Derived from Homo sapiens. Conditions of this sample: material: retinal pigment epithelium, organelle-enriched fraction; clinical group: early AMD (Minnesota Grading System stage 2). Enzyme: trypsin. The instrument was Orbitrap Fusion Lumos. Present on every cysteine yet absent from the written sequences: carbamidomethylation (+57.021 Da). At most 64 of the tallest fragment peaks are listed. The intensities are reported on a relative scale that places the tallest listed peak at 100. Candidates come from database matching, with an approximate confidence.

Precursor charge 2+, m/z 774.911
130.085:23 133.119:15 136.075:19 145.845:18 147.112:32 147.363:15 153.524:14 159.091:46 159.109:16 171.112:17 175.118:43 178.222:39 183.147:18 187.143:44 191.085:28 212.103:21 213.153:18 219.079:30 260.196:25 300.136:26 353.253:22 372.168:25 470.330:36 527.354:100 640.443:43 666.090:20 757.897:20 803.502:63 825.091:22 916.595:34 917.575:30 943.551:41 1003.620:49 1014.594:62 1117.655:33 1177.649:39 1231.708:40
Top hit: WGQYASDVQLILR
Confidence in the match: 0.90
Mods: none
Molecular formula: C71H109N19O20
Monoisotopic mass: 1547.8096 Da
Share of listed intensity explained: 23%
Bond coverage: 4 of 12
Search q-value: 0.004
Neutral mass: 1547.807 Da
Explained peaks:
130.085 23 n/a
133.119 15 n/a
136.075 19 imm Y
145.845 18 n/a
147.112 32 n/a
147.363 15 n/a
153.524 14 n/a
159.091 46 imm W
159.109 16 n/a
171.112 17 n/a
175.118 43 y1
178.222 39 n/a
183.147 18 n/a
187.143 44 n/a
191.085 28 n/a
212.103 21 n/a
213.153 18 n/a
219.079 30 n/a
260.196 25 n/a
300.136 26 n/a
353.253 22 n/a
372.168 25 b3
470.330 36 n/a
527.354 100 n/a
640.443 43 n/a
666.090 20 n/a
757.897 20 n/a
803.502 63 n/a
825.091 22 n/a
916.595 34 n/a
917.575 30 n/a
943.551 41 y8
1003.620 49 n/a
1014.594 62 y9
1117.655 33 n/a
1177.649 39 y10
1231.708 40 n/a